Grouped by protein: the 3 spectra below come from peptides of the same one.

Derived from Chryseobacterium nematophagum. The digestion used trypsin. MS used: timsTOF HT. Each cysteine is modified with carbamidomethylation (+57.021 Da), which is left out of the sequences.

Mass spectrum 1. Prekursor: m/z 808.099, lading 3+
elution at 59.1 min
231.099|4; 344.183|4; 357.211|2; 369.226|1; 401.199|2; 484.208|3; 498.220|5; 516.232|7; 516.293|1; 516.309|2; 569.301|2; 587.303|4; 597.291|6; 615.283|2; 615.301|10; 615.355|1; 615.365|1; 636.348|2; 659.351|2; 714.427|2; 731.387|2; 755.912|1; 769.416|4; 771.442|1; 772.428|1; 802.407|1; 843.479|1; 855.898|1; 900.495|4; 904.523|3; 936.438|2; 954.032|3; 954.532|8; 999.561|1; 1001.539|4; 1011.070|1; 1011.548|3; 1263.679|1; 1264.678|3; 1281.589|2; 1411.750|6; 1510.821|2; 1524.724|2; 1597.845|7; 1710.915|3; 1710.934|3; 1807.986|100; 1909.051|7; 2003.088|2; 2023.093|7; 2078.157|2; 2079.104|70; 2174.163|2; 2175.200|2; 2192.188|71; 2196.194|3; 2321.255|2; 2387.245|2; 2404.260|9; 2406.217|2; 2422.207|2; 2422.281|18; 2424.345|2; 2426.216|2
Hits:
#1 TEIGDVPLSVFGAHNLLNLEGAR: 0.99
Matched peaks: 1807.986 (y17), 2192.188 (y21), 2079.104 (y20), 2422.281 (precursor), 615.301 (b6), 516.232 (b5), 1597.845 (y15), 597.291 (b6-H2O), 1411.750 (y13), 498.220 (b5-H2O), 231.099 (b2), 587.303 (a6), 344.183 (b3), 1011.548 (b10), 954.032 (y18++), 1710.934 (y16), 1264.678 (y12), 1510.821 (y14), 2174.163 (y21-H2O), 659.351 (y6), 772.428 (y7), 999.561 (y9), 755.912 (y14++)

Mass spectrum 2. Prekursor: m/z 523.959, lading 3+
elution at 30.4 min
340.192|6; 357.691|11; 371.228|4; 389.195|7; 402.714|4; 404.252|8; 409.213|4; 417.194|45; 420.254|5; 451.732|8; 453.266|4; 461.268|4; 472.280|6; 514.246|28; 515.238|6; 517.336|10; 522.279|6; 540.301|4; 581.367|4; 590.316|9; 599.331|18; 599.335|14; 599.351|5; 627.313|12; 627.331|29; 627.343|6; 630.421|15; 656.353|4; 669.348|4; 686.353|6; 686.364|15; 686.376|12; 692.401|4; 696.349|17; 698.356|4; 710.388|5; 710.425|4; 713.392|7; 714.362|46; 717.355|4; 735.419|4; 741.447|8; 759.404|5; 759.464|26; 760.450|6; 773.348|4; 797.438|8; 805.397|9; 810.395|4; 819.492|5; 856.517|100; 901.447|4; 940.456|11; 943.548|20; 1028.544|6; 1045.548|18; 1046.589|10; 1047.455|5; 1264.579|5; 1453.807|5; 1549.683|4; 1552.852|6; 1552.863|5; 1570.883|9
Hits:
#1 RMEPISPELIKEK: 0.99
Matched peaks: 856.517 (y7), 714.362 (b6), 417.194 (b3), 627.331 (b5), 514.246 (b4), 759.464 (y6), 943.548 (y8), 696.349 (b6-H2O), 630.421 (y5), 686.364 (a6), 599.335 (a5), 940.456 (b8), 517.336 (y4), 741.447 (y6-H2O), 404.252 (y3), 389.195 (a3), 472.280 (y8++), 371.228 (y6-H2O++), 581.367 (int PELIK)

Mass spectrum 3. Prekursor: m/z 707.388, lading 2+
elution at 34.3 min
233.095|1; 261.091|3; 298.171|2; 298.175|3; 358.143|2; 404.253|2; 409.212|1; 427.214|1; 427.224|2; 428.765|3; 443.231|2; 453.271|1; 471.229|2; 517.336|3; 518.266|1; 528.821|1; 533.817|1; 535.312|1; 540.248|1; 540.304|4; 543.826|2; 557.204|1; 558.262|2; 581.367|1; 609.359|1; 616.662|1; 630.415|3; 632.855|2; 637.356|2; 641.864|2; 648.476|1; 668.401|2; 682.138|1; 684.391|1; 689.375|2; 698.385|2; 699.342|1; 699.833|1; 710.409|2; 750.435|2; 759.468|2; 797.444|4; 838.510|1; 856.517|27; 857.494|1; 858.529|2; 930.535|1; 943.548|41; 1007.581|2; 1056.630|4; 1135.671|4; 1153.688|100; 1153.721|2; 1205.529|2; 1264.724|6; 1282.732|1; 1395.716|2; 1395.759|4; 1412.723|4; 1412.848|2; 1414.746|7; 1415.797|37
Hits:
#1 MEPISPELIKEK: 0.99
Matched peaks: 1153.688 (y10), 943.548 (y8), 856.517 (y7), 1264.724 (y11-H2O), 1135.671 (y10-H2O), 1056.630 (y9), 261.091 (b2), 428.765 (y7++), 517.336 (y4), 630.415 (y5), 298.175 (int PIS), 641.864 (y11++), 404.253 (y3), 637.356 (int PISPEL), 427.224 (int EPIS), 358.143 (b3), 558.262 (b5), 471.229 (b4), 710.409 (int PELIKE), 759.468 (y6), 698.385 (precursor-H2O++), 443.231 (a4), 581.367 (int PELIK), 233.095 (a2), 540.248 (b5-H2O), 1282.732 (y11), 453.271 (int PELI), 838.510 (y7-H2O), 528.821 (y9++)

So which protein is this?
Peptidoglycan synthetase (D1632_14985, A0A3M7LBN4).

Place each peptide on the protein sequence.
TEIGDVPLSVFGAHNLLNLEGAR (259-281), RMEPISPELIKEK (389-401), MEPISPELIKEK (390-401).

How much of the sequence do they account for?
Sequence coverage is 8% (36 of 445 residues).